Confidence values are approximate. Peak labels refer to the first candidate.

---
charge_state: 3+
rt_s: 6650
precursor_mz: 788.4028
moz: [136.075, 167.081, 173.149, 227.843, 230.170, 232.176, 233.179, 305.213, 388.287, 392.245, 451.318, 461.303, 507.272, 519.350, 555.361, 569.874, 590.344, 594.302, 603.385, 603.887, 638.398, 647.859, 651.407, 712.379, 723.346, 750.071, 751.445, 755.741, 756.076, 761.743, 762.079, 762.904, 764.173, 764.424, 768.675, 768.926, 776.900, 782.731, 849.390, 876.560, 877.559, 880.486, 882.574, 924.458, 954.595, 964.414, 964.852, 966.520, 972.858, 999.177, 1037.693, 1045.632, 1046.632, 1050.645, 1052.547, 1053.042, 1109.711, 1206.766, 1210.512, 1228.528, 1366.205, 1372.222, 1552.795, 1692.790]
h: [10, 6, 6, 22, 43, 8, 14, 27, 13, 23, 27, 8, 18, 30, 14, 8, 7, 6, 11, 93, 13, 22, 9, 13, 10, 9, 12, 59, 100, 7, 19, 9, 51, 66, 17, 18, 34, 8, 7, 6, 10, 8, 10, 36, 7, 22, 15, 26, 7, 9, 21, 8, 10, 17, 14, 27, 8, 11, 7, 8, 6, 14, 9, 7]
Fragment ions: 451.318: y1+ +K[TMTpro], 1037.693: y4+ +PGK[TMTpro], 519.350: y4++, 569.874: y5++ +T, 651.407: y6++ +Y, 392.245: b1+ +[TMTpro]-S, 507.272: b2+ +D, 594.302: b3+ +S, 723.346: b4+ +E, 849.390: b6-H3PO4+, 964.414: b7-H3PO4+, 1228.528: b9-H3PO4+, 755.741: precursor-H3PO4+++, 782.731: precursor-NH3+++, 136.075: Y immonium, 305.213: whole tag, 756.076: precursor-H3PO4+++ iso1
Potential peptides:
1. [TMTpro]-SDSEGS[Phospho]DYTPGK[TMTpro]K[TMTpro] (prob. 98%)
Modifications: a TMTpro tag on the N-terminus, phosphorylation on S6, a TMTpro tag on K12 and a TMTpro tag on K13 | Mass error: -0.4 ppm | Share of listed intensity explained: 33% | Backbone bonds with an ion: 8 of 12 | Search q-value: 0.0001 | Source protein: Chromodomain-helicase-DNA-binding protein 4 (CHD4, Q14839) | Protein positions: 103-115 | Organism: Homo sapiens | Measured neutral mass: 2362.187 Da

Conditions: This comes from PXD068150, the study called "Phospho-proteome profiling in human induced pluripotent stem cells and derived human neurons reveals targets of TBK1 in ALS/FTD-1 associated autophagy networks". Species: Homo sapiens. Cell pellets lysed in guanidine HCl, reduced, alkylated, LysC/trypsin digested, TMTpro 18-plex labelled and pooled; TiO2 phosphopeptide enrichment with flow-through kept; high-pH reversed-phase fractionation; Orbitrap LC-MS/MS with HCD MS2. Recorded for this sample: method: TMTpro 18-plex, Orbitrap HCD MS2. Peptides were generated by digestion with trypsin. Fragmentation was carried out by HCD.